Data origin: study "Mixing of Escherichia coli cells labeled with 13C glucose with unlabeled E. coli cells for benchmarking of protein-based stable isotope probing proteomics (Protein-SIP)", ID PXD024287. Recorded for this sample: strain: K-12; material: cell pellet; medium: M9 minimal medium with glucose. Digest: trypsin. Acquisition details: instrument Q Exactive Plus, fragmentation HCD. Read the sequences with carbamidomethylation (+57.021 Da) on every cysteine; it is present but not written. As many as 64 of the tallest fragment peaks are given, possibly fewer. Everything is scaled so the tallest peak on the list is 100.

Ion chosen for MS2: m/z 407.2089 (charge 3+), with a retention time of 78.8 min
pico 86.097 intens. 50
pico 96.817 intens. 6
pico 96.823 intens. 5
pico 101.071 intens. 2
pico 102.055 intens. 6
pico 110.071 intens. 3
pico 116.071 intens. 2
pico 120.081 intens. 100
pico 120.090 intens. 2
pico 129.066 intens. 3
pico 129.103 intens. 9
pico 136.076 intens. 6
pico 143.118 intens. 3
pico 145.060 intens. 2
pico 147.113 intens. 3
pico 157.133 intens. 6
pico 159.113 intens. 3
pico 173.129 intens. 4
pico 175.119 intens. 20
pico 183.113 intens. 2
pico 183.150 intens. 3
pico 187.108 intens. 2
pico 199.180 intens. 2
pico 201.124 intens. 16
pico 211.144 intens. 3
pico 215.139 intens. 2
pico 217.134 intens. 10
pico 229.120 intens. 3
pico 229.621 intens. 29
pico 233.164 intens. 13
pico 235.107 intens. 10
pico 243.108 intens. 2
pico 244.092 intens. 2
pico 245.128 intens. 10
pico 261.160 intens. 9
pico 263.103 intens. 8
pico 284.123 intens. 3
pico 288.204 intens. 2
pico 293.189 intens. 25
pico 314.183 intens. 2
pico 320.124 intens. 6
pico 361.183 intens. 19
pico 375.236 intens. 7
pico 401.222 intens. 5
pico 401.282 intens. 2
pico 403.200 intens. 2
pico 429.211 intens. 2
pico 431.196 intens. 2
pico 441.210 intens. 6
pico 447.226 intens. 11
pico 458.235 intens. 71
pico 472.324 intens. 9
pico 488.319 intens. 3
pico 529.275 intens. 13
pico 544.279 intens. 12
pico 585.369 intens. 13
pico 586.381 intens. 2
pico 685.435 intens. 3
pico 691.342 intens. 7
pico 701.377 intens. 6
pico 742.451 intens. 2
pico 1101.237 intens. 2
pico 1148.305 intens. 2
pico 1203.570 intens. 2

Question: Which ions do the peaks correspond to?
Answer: 86.097 L/I immonium; 102.055 E immonium; 120.081 F immonium; 175.119 y1; 217.134 int(PF-CO); 229.621 y4++; 233.164 a2; 245.128 int(PF); 261.160 b2; 284.123 int(ADP); 314.183 b3-H2O; 361.183 y3; 429.211 b4-H2O; 441.210 y4-NH3; 447.226 b4; 458.235 y4; 529.275 y5; 544.279 b5; 691.342 b6

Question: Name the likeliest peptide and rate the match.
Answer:
* FIADPFAPGER 0.99